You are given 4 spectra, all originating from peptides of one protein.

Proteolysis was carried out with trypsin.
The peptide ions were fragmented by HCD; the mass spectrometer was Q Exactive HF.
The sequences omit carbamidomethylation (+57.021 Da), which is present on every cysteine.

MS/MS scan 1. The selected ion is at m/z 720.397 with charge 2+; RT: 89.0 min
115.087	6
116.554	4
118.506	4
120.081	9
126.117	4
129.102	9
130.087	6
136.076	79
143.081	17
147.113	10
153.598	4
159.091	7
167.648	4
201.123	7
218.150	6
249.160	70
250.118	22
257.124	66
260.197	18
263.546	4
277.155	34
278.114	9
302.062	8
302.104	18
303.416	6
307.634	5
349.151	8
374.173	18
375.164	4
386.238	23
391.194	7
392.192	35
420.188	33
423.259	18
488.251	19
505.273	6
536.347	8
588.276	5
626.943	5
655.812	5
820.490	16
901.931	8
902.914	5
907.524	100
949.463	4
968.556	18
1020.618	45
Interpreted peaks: 115.087 [a2+] | 129.102 [y1-H2O+] | 130.087 [y1-NH3+] | 136.076 [imm. Y] | 143.081 [b2+] | 147.113 [y1+] | 201.123 [internal IS] | 249.160 [internal YI-CO] | 250.118 [internal NY-CO] | 257.124 [b3+] | 260.197 [y2+] | 277.155 [internal YI] | 278.114 [internal NY] | 349.151 [internal ANY] | 392.192 [a4+] | 420.188 [b4+] | 423.259 [y3+] | 536.347 [y4+] | 820.490 [y7+] | 907.524 [y8+] | 1020.618 [y9+]
First choice: AANYISVGQLYLK (high, 99%)

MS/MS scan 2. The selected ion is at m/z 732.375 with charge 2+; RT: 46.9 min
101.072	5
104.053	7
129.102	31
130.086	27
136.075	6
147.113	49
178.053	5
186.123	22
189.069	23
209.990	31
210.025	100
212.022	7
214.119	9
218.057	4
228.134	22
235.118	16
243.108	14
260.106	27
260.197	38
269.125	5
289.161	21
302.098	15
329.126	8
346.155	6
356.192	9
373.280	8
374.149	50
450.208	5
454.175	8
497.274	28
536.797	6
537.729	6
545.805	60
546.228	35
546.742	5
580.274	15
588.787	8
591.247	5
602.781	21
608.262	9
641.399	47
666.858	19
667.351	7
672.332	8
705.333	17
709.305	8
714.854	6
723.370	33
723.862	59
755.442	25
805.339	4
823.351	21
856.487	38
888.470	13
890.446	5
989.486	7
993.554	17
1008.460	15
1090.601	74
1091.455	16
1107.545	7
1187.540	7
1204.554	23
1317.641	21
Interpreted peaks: 104.053 [imm. M] | 129.102 [y1-H2O+] | 130.086 [y1-NH3+] | 147.113 [y1+] | 189.069 [b2+] | 228.134 [internal NL] | 235.118 [internal PH] | 243.108 [internal GAN] | 260.106 [b3+] | 260.197 [y2+] | 269.125 [internal NPG] | 346.155 [b7-H2O++] | 373.280 [y3+] | 374.149 [b4+] | 450.208 [internal NPHT] | 454.175 [b5-NH3+] | 497.274 [y9++] | 536.797 [y10-H2O++] | 537.729 [b11-NH3++] | 545.805 [y10++] | 602.781 [b12++] | 608.262 [b6+] | 641.399 [y6+] | 666.858 [y13++] | 709.305 [b7+] | 723.370 [precursor-H2O++] | 723.862 [precursor-NH3++] | 755.442 [y7+] | 805.339 [b8-H2O+] | 823.351 [b8+] | 856.487 [y8+] | 993.554 [y9+] | 1090.601 [y10+] | 1187.540 [b12-NH3+] | 1204.554 [b12+] | 1317.641 [b13+]
First choice: MGANPHTNPGNLIK (high, 99%)

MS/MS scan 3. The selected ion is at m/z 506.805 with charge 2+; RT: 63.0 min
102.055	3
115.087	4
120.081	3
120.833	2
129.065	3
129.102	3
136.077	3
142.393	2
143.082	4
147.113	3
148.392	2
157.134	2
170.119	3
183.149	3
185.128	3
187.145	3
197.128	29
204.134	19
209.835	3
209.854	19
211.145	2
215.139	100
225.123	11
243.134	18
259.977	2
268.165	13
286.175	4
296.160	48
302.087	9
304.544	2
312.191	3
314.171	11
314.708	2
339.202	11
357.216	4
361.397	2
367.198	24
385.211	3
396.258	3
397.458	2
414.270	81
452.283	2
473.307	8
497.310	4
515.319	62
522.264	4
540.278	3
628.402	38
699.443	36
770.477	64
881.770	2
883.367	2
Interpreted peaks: 102.055 [a1+] | 115.087 [internal AA-CO] | 129.102 [y1-H2O+] | 143.082 [internal AA] | 147.113 [y1+] | 157.134 [internal IA-CO] | 183.149 [internal PI-CO] | 185.128 [internal IA] | 204.134 [y2+] | 211.145 [internal PI] | 215.139 [a2+] | 225.123 [b2-H2O+] | 243.134 [b2+] | 268.165 [internal PIG] | 286.175 [a3+] | 296.160 [b3-H2O+] | 312.191 [internal ITP] | 314.171 [b3+] | 314.708 [y6++] | 357.216 [a4+] | 367.198 [b4-H2O+] | 385.211 [b4+] | 396.258 [y4-H2O+] | 414.270 [y4+] | 497.310 [y5-H2O+] | 515.319 [y5+] | 628.402 [y6+] | 699.443 [y7+] | 770.477 [y8+]
First choice: EIAAITPIGK (high, 99%)

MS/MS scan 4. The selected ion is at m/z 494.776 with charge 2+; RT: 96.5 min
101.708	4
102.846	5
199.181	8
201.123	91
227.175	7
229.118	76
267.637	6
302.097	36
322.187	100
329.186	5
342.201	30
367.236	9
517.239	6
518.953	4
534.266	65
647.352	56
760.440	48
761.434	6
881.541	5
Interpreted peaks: 199.181 [internal LI-CO] | 201.123 [a2+] | 227.175 [internal LI] | 229.118 [b2+] | 267.637 [y4++] | 322.187 [y2+] | 342.201 [b3+] | 517.239 [y4-NH3+] | 534.266 [y4+] | 647.352 [y5+] | 760.440 [y6+]
First choice: DLILPDFR (high, 99%)

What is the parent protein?
Probable phosphoketolase (BSQ49_05445, A0A3Q8CC37, Liquorilactobacillus hordei).

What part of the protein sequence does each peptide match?
AANYISVGQLYLK (20-32), EIAAITPIGK (345-354), MGANPHTNPGNLIK (357-370), DLILPDFR (371-378).

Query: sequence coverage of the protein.
6% (45 of 789 residues).